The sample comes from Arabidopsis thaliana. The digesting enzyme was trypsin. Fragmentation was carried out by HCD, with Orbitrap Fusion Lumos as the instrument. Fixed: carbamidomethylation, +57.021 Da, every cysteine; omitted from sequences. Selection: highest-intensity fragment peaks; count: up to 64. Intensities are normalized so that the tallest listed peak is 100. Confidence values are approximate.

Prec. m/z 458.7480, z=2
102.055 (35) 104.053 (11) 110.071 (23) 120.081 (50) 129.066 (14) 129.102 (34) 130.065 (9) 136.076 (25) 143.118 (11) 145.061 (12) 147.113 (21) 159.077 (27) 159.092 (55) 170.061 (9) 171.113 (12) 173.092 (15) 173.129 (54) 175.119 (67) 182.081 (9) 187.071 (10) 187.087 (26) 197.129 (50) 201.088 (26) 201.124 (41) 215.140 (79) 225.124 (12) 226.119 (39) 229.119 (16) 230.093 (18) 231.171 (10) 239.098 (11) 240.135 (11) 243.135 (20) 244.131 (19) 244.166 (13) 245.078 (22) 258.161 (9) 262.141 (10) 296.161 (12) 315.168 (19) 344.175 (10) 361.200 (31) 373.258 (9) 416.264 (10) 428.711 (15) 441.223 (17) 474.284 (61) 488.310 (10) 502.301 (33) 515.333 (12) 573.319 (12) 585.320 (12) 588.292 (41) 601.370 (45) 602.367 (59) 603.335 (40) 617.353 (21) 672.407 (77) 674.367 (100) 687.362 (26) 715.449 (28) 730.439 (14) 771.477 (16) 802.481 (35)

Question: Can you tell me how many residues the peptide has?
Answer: The peptide is 7 residues long.

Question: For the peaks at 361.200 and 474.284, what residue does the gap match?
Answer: The two peaks differ by 113.084; this matches leucine or isoleucine (L/I), residue mass 113.084.

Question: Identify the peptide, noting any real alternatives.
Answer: {"EIAELWR": "confident"}

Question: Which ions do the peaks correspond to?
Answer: y5+ (674.367); a2+ (215.140); y1+ (175.119); y3+ (474.284); immonium W (159.092); a1+ (102.055); y2+ (361.200); b2+ (243.135); b3-H2O+ (296.161); b2-H2O+ (225.124); y4-H2O+ (585.320); y2-NH3+ (344.175)

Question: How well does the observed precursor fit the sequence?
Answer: 0.0 ppm, based on a calculated m/z of 458.7480.